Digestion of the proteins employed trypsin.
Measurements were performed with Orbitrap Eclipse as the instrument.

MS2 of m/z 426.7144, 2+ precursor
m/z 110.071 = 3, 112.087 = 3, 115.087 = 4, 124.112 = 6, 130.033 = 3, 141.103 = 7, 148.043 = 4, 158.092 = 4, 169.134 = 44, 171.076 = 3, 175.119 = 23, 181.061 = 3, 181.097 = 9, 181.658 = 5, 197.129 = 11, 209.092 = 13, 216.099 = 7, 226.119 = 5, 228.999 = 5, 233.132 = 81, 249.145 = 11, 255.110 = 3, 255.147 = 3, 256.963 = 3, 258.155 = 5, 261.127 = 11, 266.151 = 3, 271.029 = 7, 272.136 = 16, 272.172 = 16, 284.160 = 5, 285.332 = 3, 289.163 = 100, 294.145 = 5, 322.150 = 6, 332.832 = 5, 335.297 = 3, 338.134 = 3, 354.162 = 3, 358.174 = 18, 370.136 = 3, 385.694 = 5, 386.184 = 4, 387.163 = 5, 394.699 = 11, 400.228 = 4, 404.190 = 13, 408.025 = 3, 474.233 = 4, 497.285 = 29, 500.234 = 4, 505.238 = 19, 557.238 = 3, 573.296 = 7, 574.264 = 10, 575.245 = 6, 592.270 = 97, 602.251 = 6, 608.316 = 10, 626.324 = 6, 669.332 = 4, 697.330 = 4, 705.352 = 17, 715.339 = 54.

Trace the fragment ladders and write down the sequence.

The precursor ion (m/z 426.7144, charge 2+) has a neutral mass of 851.414 Da.

y series read C-terminus first; origin at water plus a proton (19.018):
y1 175.119: +156.101 = R
y2 272.172: +97.053 = P
y3 400.228: +128.056 = Q
y4 497.285: +97.057 = P
y5 626.324: +129.039 = E
The gap from the last y ion to the whole peptide (MH+) is 226.10, which corresponds to possibly E + P

What the steps support is [226.10]EPQPR; they leave the rest open.

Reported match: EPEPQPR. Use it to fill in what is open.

226.10 = EP (calculated 226.095)
Its calculated mass is 851.414 Da, and the precursor gives 851.414.

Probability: 99%
Interpreted peaks:
| m/z | ion |
|---|---|
| 497.285 | y4 |
| 175.119 | y1 |
| 272.172 | y2 |
| 209.092 | b2-18 |
| 249.145 | y4^2+ |
| 608.316 | y5-18 |
| 626.324 | y5 |
| 158.092 | y1-17 |
| 400.228 | y3 |
| 112.087 | R-17 immonium |
| 255.147 | y2-17 |
| 338.134 | b3-18 |
Likely co-fragmented peptide: M[Oxidation]LSTDNR (2+), giving b2 261.127, y2 289.163, y3 404.190, y4 505.238, y5 592.270, y6 705.352